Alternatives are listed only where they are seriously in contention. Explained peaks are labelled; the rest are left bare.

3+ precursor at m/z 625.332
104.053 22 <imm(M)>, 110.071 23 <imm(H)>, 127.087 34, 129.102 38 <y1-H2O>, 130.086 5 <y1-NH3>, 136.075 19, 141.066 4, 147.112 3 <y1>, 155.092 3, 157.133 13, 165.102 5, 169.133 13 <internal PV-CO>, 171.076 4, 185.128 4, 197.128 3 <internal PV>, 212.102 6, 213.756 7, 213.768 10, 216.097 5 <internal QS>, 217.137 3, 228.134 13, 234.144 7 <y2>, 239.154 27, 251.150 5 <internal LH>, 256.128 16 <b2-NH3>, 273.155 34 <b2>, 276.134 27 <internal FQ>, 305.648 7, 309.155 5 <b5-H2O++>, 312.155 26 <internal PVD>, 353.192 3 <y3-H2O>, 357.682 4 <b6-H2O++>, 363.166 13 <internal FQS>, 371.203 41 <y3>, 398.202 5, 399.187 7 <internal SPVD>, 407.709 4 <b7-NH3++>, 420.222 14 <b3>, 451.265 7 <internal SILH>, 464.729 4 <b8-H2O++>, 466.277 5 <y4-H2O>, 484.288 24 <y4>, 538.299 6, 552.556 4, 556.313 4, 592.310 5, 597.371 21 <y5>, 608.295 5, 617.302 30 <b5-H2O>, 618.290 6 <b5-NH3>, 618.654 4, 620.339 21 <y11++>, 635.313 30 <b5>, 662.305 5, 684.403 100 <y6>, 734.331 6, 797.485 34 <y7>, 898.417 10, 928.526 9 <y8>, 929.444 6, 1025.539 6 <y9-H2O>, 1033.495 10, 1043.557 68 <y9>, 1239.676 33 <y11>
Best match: TK(carb)FQSPVDMLSILHSK
Probability: 0.85
Other contenders: (carb)-TKFQSPVDMLSILHSK (0.05)
The site of the modification is ambiguous.
Matched intensity: 76%; Bonds covered: 12 of 15; Protein's organism: Mus musculus; Neutral mass: 1872.974 Da

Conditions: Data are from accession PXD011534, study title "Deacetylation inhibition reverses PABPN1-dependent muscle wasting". Material from Mus musculus was analysed. The study asks how reduced PABPN1 levels cause muscle wasting by comparing proteome and acetylome of mouse muscles expressing shRNA against PABPN1 with control muscles. Acetylated peptides were enriched with anti-acetyl-lysine beads and analysed alongside total proteomes. Sample conditions: genotype: PABPN1 knockdown (shRNA); extract: acetyl-lysine peptide enrichment. The digest was prepared with trypsin. Instrument | Q Exactive.